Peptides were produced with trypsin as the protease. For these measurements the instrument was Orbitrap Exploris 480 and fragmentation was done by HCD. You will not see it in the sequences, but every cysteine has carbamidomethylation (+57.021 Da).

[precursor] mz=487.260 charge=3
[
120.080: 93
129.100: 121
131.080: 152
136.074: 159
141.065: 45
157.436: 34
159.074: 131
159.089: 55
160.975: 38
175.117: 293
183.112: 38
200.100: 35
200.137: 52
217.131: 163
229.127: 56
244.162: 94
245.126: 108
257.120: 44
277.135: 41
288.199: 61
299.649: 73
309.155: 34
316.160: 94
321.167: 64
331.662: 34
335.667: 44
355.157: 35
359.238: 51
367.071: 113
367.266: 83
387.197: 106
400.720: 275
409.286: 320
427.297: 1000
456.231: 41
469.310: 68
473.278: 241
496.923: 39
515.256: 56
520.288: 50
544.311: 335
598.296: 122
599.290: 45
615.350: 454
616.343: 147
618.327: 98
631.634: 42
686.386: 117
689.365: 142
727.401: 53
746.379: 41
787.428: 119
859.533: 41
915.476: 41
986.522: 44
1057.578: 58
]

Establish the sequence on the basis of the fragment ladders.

A neutral mass of 1458.758 Da follows from the precursor at m/z 487.260 with charge 3+.

y series, read from the C-terminus, starting from water plus a proton (19.018):
y1 175.117: +156.099 = R
y2 288.199: +113.082 = L/I
y3 359.238: +71.039 = A
y4 473.278: +114.040 = N
y5 544.311: +71.033 = A
y6 615.350: +71.039 = A
y7 686.386: +71.036 = A
y8 787.428: +101.042 = T
y9 915.476: +128.048 = Q
y10 986.522: +71.046 = A
y11 1057.578: +71.056 = A
From the final y ion to the whole peptide (MH+): 402.19 = unidentified residues

Together the steps give {402.19}AAQTAAANALR, with each open stretch written as its mass. L stands for leucine or isoleucine, which have the same mass.

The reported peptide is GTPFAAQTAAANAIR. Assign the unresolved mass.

402.19 Da is GTPF, whose residues add up to 402.190.
Calculated mass 1458.758 Da; observed 1458.758 Da.

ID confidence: 99%
Annotated peaks: y6 = 615.350; y5 = 544.311; y1 = 175.117; y4 = 473.278; a2 = 131.080; b2 = 159.074; y8 = 787.428; y7 = 686.386; int(PFAA) = 387.197; int(PFA) = 316.160; immonium F = 120.080; y2 = 288.199; y11 = 1057.578; int(PFAAQ) = 515.256; y3 = 359.238; y11-H2O^2 = 520.288; b2-H2O = 141.065; y10 = 986.522; int(AAN) = 257.120; y9 = 915.476